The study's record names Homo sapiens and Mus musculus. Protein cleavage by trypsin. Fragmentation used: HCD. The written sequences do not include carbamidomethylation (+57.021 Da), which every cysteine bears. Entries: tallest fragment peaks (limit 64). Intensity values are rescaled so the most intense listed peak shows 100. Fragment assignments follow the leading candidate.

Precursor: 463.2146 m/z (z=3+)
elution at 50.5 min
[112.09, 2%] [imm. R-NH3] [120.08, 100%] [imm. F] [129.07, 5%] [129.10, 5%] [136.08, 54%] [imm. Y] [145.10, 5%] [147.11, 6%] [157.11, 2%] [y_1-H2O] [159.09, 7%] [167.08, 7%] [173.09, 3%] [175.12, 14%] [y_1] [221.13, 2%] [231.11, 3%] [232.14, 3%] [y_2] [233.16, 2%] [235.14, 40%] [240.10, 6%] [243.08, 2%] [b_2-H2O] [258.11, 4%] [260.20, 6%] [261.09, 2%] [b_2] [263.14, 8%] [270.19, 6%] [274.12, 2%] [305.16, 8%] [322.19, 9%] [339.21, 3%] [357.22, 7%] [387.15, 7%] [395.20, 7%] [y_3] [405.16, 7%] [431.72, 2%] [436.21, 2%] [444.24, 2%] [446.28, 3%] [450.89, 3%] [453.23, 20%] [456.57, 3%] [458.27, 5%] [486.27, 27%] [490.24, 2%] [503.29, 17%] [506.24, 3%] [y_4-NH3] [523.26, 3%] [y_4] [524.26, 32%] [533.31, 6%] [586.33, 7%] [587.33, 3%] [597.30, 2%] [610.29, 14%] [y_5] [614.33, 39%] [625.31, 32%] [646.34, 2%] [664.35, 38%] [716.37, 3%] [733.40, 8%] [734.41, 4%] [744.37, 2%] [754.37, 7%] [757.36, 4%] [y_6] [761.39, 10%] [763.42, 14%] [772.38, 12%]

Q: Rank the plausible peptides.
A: EMEQLFSQYGR (prob. 0.99)
Probable co-eluting peptide: RISEQFTAMFR (3+), giving 270.19 -> b_2, 322.19 -> y_2, 357.22 -> b_3, 453.23 -> y_3, 486.27 -> b_4, 524.26 -> y_4, 614.33 -> b_5, 625.31 -> y_5, 761.39 -> b_6, 772.38 -> y_6